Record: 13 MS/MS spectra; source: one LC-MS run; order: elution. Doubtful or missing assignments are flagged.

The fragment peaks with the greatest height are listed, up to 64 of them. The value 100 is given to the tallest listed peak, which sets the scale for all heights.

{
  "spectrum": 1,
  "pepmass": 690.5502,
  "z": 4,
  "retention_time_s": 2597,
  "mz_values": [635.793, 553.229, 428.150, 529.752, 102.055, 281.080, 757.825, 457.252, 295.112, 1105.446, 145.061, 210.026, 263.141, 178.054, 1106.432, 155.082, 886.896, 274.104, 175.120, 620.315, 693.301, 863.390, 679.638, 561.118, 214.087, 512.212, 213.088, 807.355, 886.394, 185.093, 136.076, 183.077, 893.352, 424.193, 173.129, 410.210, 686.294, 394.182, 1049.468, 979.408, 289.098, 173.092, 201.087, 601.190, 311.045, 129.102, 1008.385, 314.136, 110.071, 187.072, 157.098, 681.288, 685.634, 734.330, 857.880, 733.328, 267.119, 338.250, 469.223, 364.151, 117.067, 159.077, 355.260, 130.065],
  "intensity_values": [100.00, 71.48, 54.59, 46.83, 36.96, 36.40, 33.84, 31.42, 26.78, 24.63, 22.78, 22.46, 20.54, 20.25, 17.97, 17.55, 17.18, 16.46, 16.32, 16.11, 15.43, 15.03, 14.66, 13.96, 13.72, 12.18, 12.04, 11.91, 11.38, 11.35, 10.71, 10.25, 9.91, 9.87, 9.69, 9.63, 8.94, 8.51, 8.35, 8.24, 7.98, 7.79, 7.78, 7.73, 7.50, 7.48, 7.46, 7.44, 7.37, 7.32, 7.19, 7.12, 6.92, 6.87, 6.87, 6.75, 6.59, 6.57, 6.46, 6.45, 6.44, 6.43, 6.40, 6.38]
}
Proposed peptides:
1. EANNTSSPGEGTVEDPDGC[+57.0215]HPFRER via the M+1 peak [0.90]
Bond coverage: 11 of 24 | Taxon: Marchantia polymorpha
Annotated peaks:
ion	m/z
y10++	635.793
y8++	529.752
a1	102.055
y12++	757.825
y15++ isotope	886.896
y1	175.120
y11++	693.301
b5-H2O	512.212
y13++	807.355
y15++	886.394
b2-H2O	183.077
y10+++	424.193
y17++	979.408
a2	173.092
b2	201.087
immonium H	110.071
y18+++	685.634
y14++	857.880

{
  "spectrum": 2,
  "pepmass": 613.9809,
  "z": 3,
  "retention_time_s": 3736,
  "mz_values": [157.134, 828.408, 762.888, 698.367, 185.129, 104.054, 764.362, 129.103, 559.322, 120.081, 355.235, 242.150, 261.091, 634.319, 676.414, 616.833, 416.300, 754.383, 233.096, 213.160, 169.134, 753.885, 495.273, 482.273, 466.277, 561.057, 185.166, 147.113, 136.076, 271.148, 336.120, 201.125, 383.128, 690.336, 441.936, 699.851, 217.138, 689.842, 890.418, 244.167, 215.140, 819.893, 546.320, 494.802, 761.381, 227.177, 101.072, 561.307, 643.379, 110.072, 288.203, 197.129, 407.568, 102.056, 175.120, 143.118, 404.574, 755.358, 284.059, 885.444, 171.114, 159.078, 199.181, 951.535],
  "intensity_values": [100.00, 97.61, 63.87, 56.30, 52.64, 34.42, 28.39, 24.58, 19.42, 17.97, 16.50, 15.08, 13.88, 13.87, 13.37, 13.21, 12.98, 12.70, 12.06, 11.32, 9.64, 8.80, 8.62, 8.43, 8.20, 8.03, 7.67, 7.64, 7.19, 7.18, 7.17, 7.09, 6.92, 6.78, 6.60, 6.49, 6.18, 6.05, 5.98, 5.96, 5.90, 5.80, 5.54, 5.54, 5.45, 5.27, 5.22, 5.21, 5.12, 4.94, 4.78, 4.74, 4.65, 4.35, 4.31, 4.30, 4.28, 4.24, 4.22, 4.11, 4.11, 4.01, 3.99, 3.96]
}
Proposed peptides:
1. QMPAMQPGGGQLAVTQPK via the M+1 peak [0.30]
2. something unlisted [0.70]
Annotated peaks:
ion	m/z
immonium M	104.054
y1-H2O	129.103
y1	147.113
y2	244.167
a1	101.072
y6	643.379

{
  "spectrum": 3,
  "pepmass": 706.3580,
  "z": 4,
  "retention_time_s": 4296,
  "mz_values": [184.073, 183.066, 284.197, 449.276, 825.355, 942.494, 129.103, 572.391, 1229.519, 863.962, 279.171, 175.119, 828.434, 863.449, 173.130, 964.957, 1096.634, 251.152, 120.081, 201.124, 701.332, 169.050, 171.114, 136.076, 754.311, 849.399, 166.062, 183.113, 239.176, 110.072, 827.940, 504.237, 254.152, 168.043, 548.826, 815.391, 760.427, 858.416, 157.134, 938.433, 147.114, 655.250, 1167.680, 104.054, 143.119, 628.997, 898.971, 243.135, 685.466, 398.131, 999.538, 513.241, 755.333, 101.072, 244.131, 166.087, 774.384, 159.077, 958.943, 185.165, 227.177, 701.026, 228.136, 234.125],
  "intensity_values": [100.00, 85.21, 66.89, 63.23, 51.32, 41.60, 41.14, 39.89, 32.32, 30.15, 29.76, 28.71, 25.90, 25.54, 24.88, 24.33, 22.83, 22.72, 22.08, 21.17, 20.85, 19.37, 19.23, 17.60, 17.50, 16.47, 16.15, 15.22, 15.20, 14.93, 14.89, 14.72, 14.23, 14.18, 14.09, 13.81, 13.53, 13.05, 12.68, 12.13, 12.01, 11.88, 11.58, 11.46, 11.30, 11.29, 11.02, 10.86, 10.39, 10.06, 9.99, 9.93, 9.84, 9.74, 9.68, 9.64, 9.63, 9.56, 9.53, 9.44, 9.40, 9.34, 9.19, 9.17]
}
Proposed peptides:
1. IHEC[+57.0215]DVALSAADEDKAPENALGLVKR via the M+1 peak [0.99]
Bond coverage: 13 of 25
Annotated peaks:
ion	m/z
VAL internal	284.197
b7	825.355
y18++	942.494
y5	572.391
y1	175.119
y15++ isotope	828.434
y16++	863.449
y10	1096.634
b2	251.152
b6	754.311
immonium H	110.072
y15++	827.940
b9-H2O++	504.237
y10++	548.826
b8	938.433
b5	655.250
y11	1167.680
y17++	898.971
y6	685.466
b9++	513.241

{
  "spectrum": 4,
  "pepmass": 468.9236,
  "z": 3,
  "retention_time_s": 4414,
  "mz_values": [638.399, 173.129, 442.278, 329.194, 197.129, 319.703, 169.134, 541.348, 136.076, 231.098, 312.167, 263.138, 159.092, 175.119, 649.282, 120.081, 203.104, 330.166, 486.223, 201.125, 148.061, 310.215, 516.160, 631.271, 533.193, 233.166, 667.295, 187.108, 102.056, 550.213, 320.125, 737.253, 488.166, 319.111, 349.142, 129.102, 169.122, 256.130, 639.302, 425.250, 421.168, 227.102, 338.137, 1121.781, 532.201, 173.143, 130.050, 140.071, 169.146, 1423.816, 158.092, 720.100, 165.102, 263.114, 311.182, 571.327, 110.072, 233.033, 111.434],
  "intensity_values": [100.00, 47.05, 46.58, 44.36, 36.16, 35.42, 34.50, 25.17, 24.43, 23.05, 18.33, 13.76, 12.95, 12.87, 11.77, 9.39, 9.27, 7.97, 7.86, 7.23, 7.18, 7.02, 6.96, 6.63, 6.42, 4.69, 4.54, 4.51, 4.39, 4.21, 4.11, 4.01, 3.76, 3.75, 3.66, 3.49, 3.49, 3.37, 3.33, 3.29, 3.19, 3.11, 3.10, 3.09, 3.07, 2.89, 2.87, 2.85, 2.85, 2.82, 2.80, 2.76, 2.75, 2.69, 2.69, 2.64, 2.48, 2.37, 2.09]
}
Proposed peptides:
1. TEVSSYVPVLPGR via the M+1 peak [0.99]
Bond coverage: 8 of 12
Annotated peaks:
ion	m/z
y6	638.399
y4	442.278
y3	329.194
VP internal	197.129
y6++	319.703
VP-CO internal	169.134
y5	541.348
immonium Y	136.076
b2	231.098
y3-NH3	312.167
YV internal	263.138
y1	175.119
b6-H2O	649.282
a2	203.104
b3	330.166
b5-H2O	486.223
PVL internal	310.215
b6	667.295
VS internal	187.108
immonium E	102.056
SSY-H2O internal	320.125
a6	639.302
y4-NH3	425.250
SSY internal	338.137
y1-NH3	158.092
y3++	165.102
y3-H2O	311.182

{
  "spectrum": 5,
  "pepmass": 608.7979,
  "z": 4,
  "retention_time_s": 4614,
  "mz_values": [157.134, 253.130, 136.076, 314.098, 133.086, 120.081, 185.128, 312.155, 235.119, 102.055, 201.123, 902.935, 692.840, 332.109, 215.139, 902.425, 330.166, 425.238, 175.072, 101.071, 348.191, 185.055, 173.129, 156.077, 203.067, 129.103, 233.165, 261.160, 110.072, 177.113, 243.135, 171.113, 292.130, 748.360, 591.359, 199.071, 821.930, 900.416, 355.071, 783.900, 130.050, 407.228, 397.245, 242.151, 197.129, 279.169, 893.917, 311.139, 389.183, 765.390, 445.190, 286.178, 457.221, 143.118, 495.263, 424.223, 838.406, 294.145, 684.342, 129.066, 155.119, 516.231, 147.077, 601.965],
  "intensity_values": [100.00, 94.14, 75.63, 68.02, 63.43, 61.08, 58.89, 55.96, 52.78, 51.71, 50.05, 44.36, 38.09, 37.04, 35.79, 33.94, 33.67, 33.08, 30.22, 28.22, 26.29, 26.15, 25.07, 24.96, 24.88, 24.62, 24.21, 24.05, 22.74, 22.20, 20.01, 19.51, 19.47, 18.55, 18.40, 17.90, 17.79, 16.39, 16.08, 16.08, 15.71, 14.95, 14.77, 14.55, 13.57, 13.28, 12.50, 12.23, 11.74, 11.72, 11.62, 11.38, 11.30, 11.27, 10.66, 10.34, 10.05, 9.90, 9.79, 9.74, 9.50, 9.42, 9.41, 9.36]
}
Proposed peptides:
1. DSEIAIGAYQPHHLLNSEGFPH [0.99]
Precursor error: +2.8 ppm | Bond coverage: 11 of 21
Annotated peaks:
ion	m/z
y2	253.130
immonium Y	136.076
b3-H2O	314.098
immonium F	120.081
SEI-H2O internal	312.155
y2-H2O	235.119
immonium E	102.055
y12++	692.840
b3	332.109
y16++	902.425
SEI internal	330.166
a2	175.072
immonium Q	101.071
b2-H2O	185.055
y1	156.077
b2	203.067
immonium H	110.072
GAY internal	292.130
y13-NH3++	748.360
y8	900.416
AIG internal	242.151
y16-NH3++	893.917
YQP internal	389.183
b4	445.190
y4	457.221
y14++	838.406
y12-NH3++	684.342
b5	516.231
y16+++	601.965

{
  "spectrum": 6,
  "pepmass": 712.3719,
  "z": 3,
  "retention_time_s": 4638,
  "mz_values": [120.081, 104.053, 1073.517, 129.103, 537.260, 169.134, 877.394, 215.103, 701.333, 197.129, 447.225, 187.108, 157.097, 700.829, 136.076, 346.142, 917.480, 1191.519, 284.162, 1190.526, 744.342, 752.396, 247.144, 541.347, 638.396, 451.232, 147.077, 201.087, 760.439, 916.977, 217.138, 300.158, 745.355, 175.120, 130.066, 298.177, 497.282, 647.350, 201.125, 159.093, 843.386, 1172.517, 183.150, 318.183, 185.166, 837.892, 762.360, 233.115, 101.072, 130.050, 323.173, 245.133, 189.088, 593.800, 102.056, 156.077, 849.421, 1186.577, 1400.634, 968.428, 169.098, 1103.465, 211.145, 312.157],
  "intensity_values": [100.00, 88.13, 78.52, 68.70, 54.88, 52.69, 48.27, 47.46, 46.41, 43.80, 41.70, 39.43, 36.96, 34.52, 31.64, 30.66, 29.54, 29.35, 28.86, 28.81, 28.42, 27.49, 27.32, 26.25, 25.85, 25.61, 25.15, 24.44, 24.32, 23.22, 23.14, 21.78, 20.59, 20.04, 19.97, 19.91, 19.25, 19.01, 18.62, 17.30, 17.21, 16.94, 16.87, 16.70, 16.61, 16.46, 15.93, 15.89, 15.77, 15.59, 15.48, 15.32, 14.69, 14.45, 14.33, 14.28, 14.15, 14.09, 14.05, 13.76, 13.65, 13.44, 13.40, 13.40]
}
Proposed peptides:
1. TSLPPQQPVLPVDEESLER via the M+1 peak [0.90]
Bond coverage: 8 of 18 | Taxon: Marchantia polymorpha
Annotated peaks:
ion	m/z
y9	1073.517
y9++	537.260
y7	877.394
y16++ isotope	917.480
b3-H2O	284.162
b7	752.396
PPQQ internal	451.232
y16++	916.977
y1	175.120
SLP internal	298.177
PPQQPV internal	647.350
y6	762.360
immonium Q	101.072
PPQ internal	323.173
b2	189.088
y10++	593.800
immonium E	102.056
PVD internal	312.157

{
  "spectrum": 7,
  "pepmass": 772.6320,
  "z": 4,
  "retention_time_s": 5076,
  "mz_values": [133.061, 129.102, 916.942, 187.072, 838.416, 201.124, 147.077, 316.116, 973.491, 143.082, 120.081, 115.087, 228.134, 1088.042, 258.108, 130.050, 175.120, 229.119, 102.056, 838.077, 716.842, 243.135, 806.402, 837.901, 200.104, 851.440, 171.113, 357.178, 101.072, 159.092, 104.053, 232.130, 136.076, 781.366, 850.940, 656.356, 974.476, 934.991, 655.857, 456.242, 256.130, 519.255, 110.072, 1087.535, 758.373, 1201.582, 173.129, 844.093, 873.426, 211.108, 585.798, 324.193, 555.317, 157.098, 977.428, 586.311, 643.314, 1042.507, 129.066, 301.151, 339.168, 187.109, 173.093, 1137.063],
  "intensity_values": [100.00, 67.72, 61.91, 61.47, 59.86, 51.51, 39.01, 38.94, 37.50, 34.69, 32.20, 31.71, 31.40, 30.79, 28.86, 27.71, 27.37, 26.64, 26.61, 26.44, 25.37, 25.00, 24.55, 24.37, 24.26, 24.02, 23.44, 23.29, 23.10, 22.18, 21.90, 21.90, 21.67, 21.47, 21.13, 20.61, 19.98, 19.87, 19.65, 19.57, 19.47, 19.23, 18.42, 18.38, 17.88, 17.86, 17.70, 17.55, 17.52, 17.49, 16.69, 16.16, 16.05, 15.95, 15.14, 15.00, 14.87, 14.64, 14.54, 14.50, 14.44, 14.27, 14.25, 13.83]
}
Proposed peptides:
1. AAGEEVQEVDIISAIEFDKSGEHLATGDR via the M+1 peak [0.99]
Bond coverage: 17 of 28
Annotated peaks:
ion	m/z
y17++	916.942
GEE internal	316.116
y18++	973.491
b2	143.082
immonium F	120.081
a2	115.087
y20++ isotope	1088.042
AGE internal	258.108
y1	175.120
immonium E	102.056
y13++	716.842
y15++	837.901
b3	200.104
EVQ internal	357.178
immonium Q	101.072
y14++	781.366
VQEV internal	456.242
y5	519.255
immonium H	110.072
y20++	1087.535
y21+++	758.373
y22++	1201.582
y23+++	844.093
y16++	873.426
y11++	585.798
y12++	643.314
y10	1042.507
EVQ-H2O internal	339.168
y21++	1137.063

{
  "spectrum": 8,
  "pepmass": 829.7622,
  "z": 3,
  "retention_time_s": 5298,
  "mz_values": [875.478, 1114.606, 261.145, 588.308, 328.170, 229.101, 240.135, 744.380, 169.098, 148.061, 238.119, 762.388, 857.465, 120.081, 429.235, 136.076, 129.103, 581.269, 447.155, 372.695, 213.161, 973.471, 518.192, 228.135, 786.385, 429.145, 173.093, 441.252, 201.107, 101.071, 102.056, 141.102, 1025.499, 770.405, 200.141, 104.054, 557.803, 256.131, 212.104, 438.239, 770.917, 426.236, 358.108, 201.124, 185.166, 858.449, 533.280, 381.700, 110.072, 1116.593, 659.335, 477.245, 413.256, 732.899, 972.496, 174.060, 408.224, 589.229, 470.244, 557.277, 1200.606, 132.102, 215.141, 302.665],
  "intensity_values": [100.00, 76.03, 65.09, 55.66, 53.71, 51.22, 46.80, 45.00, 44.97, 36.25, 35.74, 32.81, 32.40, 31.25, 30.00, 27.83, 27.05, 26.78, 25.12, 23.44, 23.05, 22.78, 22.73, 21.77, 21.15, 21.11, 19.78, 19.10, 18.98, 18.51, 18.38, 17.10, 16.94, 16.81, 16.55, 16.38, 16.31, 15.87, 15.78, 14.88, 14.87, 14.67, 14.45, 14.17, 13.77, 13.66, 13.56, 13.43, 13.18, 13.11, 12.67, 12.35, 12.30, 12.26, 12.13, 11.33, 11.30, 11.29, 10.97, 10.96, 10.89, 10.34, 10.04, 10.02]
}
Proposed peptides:
1. HAGAPVAGTIPAAPASLGMSAAPMVLE [0.90]
Precursor error: -0.6 ppm | Bond coverage: 10 of 26 | Taxon: Marchantia polymorpha
Annotated peaks:
ion	m/z
b10	875.478
b13	1114.606
y2	261.145
y5	588.308
PMV internal	328.170
PM internal	229.101
PAA internal	240.135
b9-H2O	744.380
AP internal	169.098
y1	148.061
PAS-H2O internal	238.119
b9	762.388
b10-H2O	857.465
b10-H2O++	429.235
b9-H2O++	372.695
VL internal	213.161
VAG internal	228.135
PMVL internal	441.252
PM-CO internal	201.107
immonium E	102.056
AP-CO internal	141.102
b18++	770.405
immonium M	104.054
b13++	557.803
PAS internal	256.131
b10++	438.239
PVAGT internal	426.236
SL internal	201.124
VL-CO internal	185.166
b6	533.280
b9++	381.700
immonium H	110.072
y6	659.335
b17-H2O++	732.899
PAAPA internal	408.224
PASLGM internal	557.277
TI internal	215.141
b7++	302.665

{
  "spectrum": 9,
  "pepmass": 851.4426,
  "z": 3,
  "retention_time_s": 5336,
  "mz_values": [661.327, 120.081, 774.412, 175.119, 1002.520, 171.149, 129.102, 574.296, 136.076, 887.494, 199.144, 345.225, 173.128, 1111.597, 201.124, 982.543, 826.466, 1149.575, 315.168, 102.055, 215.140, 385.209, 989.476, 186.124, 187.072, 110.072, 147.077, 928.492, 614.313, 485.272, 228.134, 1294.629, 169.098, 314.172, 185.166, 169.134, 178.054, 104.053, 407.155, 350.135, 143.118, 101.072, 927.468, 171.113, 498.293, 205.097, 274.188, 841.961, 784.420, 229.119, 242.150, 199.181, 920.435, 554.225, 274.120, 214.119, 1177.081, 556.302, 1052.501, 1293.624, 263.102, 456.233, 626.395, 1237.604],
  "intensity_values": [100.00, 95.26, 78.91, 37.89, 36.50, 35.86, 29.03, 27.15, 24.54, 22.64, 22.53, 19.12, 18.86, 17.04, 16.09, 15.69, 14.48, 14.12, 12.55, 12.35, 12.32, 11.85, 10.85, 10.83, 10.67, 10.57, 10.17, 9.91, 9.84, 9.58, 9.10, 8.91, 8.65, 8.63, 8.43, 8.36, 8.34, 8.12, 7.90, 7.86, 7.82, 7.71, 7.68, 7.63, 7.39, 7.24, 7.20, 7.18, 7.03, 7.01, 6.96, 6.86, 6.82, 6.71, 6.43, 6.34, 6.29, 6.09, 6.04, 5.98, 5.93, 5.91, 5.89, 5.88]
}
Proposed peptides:
1. VVDALKAEGVEFGSFDILSNDAVR via the M+1 peak [0.99]
Bond coverage: 17 of 23 | Taxon: Marchantia polymorpha
Annotated peaks:
ion	m/z
y6	661.327
immonium F	120.081
y7	774.412
y1	175.119
y9	1002.520
a2	171.149
y5	574.296
y8	887.494
b2	199.144
y3	345.225
LS-CO internal	173.128
b11	1111.597
LS internal	201.124
b10	982.543
b8	826.466
y10	1149.575
LSN internal	315.168
immonium E	102.055
b4	385.209
DA internal	187.072
b3	314.172
GSFD internal	407.155
SFD internal	350.135
AV-CO internal	143.118
AV internal	171.113
b5	498.293
FG internal	205.097
y2	274.188
VE internal	229.119
y22++	1177.081
b11++	556.302
FD internal	263.102
b6	626.395

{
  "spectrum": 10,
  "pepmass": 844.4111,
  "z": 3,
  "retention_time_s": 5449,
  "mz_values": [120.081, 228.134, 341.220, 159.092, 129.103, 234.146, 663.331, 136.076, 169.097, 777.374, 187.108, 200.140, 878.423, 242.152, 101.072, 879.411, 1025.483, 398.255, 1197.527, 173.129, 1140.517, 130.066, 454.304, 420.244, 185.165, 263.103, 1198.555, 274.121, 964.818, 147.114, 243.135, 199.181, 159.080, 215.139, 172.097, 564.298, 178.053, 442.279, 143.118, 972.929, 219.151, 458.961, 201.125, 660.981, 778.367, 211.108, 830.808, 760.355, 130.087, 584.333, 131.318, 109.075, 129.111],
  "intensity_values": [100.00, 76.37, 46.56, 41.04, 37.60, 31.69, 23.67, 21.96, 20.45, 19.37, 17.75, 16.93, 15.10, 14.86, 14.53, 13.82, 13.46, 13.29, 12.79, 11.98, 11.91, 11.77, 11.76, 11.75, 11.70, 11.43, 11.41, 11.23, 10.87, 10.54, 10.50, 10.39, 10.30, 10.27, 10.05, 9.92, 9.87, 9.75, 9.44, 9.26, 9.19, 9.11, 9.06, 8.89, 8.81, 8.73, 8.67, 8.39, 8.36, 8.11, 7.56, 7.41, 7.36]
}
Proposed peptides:
1. VQLISGVSWFDTGDFTNGGESVSK via the M+1 peak [0.99]
Bond coverage: 12 of 23
Annotated peaks:
ion	m/z
immonium F	120.081
b2	228.134
b3	341.220
immonium W	159.092
y1-H2O	129.103
y2	234.146
y7	663.331
VS-H2O internal	169.097
y8	777.374
VS internal	187.108
a2	200.140
y9	878.423
QL internal	242.152
immonium Q	101.072
y10	1025.483
y12	1197.527
IS-CO internal	173.129
y11	1140.517
b4	454.304
y4	420.244
FD internal	263.103
SW internal	274.121
y1	147.114
IS internal	201.125
b2-NH3	211.108
y8-NH3	760.355
y1-NH3	130.087

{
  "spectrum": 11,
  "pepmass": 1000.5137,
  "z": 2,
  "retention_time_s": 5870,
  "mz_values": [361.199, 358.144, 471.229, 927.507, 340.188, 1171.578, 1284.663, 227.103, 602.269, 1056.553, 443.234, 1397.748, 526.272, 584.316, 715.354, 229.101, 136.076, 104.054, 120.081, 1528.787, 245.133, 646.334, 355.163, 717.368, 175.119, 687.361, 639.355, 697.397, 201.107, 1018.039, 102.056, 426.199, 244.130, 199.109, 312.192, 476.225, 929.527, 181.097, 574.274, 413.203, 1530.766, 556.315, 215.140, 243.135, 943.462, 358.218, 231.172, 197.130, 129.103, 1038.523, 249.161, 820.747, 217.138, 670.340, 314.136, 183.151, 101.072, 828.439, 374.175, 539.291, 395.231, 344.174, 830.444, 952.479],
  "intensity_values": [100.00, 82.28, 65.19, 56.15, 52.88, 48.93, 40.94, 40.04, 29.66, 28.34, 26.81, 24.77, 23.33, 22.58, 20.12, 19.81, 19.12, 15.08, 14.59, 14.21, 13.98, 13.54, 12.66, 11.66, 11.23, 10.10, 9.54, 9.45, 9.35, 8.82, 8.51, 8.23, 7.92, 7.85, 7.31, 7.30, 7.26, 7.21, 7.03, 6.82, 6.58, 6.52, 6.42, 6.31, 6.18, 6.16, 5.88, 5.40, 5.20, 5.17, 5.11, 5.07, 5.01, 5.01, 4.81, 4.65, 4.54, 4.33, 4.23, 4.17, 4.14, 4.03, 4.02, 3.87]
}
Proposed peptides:
1. MPEIMLLDEPLAGLDWR via the M+1 peak [0.90]
Bond coverage: 13 of 16 | Taxon: Marchantia polymorpha
Annotated peaks:
ion	m/z
y2	361.199
b3	358.144
b4	471.229
y8	927.507
PEI internal	340.188
y10	1171.578
y11	1284.663
PE internal	227.103
b5	602.269
y9	1056.553
a4	443.234
y12	1397.748
PEIML internal	584.316
b6	715.354
b2	229.101
immonium M	104.054
y13	1528.787
IM internal	245.133
y5	646.334
y6	717.368
y1	175.119
a6	687.361
PEIMLL internal	697.397
a2	201.107
immonium E	102.056
PE-CO internal	199.109
y3	476.225
a5	574.274
EI-CO internal	215.140
EI internal	243.135
b8	943.462
IML internal	358.218
IM-CO internal	217.138
b7	828.439
EIM internal	374.175
y2-NH3	344.174

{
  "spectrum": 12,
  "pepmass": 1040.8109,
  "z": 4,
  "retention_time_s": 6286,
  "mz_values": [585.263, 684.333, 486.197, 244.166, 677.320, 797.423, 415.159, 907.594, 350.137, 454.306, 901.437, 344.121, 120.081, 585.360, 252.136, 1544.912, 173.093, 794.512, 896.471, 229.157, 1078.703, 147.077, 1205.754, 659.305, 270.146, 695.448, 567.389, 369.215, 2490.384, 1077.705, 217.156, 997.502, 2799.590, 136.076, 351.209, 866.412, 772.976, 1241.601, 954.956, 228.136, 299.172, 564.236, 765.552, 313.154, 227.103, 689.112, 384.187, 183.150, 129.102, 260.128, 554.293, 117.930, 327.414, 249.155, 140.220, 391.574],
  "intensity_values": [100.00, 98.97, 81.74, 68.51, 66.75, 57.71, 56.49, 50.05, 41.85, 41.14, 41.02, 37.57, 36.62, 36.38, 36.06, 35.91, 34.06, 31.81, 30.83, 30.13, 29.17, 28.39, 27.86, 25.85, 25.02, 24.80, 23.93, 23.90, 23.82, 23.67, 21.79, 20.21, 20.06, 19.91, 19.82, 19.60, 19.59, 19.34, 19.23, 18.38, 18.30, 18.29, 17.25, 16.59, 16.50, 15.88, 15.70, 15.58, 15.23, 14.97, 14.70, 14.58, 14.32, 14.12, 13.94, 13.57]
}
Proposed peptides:
1. SFDVDLPATATEEEILDAVLALN[+0.9840]ANPEIQGILVQLPLPK via the M+2 peak [0.40]
2. SFDVDLPATATEEEILDAVLALNAN[+0.9840]PEIQGILVQLPLPK via the M+2 peak [0.40]
3. SFDVDLPATATEEEILDAVLALNANPEIQGILVQLPLPK via the M+3 peak [0.05]
A deamidated peptide is hard to tell from a heavier isotope of the unmodified one.
Taxon: Marchantia polymorpha
Annotated peaks under the best match:
ion	m/z
y2	244.166
b6	677.320
y8	907.594
b3	350.137
y4	454.306
immonium F	120.081
PAT-H2O internal	252.136
y14	1544.912
y7	794.512
y10 isotope	1078.703
y11	1205.754
b6-H2O	659.305
PAT internal	270.146
y6	695.448
y5	567.389
y10	1077.705
y14++	772.976
IQG internal	299.172
b5	564.236
y1-H2O	129.102

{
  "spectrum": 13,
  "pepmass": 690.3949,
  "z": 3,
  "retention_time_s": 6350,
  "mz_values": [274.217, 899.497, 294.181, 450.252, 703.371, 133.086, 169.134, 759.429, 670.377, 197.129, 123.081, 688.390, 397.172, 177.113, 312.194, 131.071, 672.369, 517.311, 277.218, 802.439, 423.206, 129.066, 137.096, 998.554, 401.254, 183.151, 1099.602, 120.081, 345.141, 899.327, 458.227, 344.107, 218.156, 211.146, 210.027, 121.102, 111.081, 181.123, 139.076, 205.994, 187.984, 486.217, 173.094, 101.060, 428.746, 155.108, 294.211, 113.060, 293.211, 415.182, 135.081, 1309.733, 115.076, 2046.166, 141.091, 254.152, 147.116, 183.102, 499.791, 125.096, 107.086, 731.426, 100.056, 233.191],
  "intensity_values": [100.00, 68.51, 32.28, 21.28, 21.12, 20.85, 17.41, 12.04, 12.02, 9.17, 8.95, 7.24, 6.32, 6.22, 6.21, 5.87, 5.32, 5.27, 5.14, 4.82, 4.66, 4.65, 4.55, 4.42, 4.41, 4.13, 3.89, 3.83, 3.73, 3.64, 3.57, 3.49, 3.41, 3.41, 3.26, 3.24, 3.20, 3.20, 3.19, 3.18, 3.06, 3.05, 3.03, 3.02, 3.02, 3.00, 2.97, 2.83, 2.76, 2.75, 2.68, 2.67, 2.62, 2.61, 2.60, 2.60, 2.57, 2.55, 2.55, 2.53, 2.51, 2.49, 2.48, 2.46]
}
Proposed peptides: not identified

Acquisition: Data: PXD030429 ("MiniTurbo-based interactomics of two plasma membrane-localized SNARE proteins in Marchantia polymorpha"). Sample: Marchantia polymorpha. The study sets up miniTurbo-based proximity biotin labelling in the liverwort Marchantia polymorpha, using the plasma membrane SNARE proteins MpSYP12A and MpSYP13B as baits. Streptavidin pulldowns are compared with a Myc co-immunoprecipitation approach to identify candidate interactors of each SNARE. The protein sample was treated with trypsin for digestion. Instrument: Q Exactive, HCD.